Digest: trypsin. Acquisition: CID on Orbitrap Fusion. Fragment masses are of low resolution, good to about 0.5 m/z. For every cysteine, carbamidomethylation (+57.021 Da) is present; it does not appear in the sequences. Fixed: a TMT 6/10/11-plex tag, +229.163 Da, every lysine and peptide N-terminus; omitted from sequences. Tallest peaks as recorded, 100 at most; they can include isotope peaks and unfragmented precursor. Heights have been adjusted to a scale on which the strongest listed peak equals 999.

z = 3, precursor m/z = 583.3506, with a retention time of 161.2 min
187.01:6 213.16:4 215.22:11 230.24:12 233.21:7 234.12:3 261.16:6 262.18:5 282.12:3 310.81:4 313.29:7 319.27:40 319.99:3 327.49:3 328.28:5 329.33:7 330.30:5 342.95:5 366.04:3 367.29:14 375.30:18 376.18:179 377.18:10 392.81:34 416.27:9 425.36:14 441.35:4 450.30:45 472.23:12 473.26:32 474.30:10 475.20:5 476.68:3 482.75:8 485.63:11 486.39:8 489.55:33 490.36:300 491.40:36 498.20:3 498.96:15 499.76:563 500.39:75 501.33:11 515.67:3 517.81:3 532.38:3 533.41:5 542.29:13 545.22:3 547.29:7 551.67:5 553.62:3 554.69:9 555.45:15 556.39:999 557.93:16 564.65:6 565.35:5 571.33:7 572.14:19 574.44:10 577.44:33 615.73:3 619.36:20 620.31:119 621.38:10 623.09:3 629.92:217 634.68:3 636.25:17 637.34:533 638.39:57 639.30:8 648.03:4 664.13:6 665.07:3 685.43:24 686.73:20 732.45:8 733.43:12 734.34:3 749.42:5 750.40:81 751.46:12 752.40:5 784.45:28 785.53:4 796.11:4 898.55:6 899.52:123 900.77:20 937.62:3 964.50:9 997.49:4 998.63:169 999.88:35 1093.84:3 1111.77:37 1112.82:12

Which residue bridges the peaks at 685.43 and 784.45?
Here the gap is 99.02, a match for valine (V) with its residue mass of 99.07.

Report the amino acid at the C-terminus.
K (lysine).

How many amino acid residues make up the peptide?
It has 11 residues.

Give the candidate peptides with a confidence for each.
VQDLVDVIFNK - 0.99

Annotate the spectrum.
556.39: b8++, 499.76: b7++, 637.34: y3, 490.36: y2, 629.92: b9++, 376.18: y1, 998.63: b7, 899.52: b6, 620.31: y3-NH3, 750.40: y4, 638.39: y3 13C, 450.30: b6++, 319.27: y3++, 1111.77: b8, 491.40: y2 13C, 392.81: b5++, 577.44: precursor-H2O+++, 473.26: y2-NH3, 784.45: b5, 685.43: b4, 1112.82: b8 13C, 751.46: y4 13C, 377.18: y1 13C, 621.38: y3-NH3 13C, 474.30: y2-NH3 13C, 785.53: b5 13C

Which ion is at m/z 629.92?
The signal at m/z 629.92 is annotated b9++: the first 9 residues (VQDLVDVIF), charge 2+.

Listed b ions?
b4, b5, b6, b7, b8 and b9.